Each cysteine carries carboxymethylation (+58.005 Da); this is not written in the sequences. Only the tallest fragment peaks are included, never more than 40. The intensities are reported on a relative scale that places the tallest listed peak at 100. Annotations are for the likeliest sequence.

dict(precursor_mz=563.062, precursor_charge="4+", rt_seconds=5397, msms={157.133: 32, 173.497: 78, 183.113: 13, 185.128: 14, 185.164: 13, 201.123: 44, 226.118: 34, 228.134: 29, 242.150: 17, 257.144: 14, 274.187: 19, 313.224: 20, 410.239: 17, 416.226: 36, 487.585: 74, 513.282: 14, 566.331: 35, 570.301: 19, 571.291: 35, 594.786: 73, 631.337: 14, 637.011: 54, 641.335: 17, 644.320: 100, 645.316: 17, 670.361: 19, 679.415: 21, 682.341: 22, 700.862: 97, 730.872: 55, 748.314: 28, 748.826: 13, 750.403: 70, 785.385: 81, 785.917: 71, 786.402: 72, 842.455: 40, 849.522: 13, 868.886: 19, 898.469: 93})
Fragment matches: {"274.187": "y2", "594.786": "y10²⁺", "644.320": "y11²⁺", "700.862": "y12²⁺", "750.403": "y13²⁺", "785.917": "y14²⁺", "842.455": "y15²⁺", "637.011": "y17³⁺", "185.128": "b2", "242.150": "b3", "566.331": "b6", "679.415": "b7", "849.522": "b9", "157.133": "a2", "183.113": "internal VT-H2O", "201.123": "internal VT", "226.118": "internal PQ", "410.239": "internal PQIA"}
Match: ALGVPQIAVLVTNRPSDDEVR - 0.99
Modifications: none | Monoisotopic mass: 2248.2175 Da | Bonds covered: 10 of 20 | Stretches of unproven order: A1-L2, P5-Q6, T12-E19, V20-R21

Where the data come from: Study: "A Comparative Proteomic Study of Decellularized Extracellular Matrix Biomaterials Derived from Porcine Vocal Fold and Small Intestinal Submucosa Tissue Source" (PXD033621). The analysed material came from Sus scrofa. Conditions of this sample: material: small intestinal submucosa; treatment: decellularized (commercial). Proteins were subjected to digestion with trypsin. Instrument: Orbitrap Fusion.